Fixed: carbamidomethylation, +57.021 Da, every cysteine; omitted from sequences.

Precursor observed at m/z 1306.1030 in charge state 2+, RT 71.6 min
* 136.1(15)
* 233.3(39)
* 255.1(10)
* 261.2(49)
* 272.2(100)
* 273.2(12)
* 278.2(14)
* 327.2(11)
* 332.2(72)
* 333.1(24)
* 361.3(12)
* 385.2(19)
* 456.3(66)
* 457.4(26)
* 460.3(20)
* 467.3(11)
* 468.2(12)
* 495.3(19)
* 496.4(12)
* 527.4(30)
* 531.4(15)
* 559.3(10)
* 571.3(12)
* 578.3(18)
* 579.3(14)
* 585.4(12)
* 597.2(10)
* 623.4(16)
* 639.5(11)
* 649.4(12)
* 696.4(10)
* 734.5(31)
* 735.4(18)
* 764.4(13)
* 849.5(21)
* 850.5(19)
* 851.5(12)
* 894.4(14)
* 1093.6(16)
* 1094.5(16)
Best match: GAVPYAYTANLGQPDEDDYDAIPR
Estimated probability: 0.90
Modified residues: none
Molecular formula: C115H167N29O41
Monoisotopic mass: 2610.1874 Da
Mass error: +1.5 ppm
Order not fixed by the main ion series: G1-A6, Y7-A9, N10-D17, P23-R24
Labelled peaks:
136.1  imm. Y
255.1  y2-NH3
272.2  y2
385.2  y3
456.3  y4
457.4  y4+i
460.3  a5
559.3  b6
571.3  y5
734.5  y6
735.4  y6+i
849.5  y7
894.4  b9
1093.6  a11 or y9

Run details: Recorded for this sample: organism: Salmonella enterica serovar Typhimurium; material: cells; medium: M9CA medium with glucose. The protease used was trypsin. Measured on Orbitrap Fusion Lumos. Fragment m/z values are accurate only to about 0.5.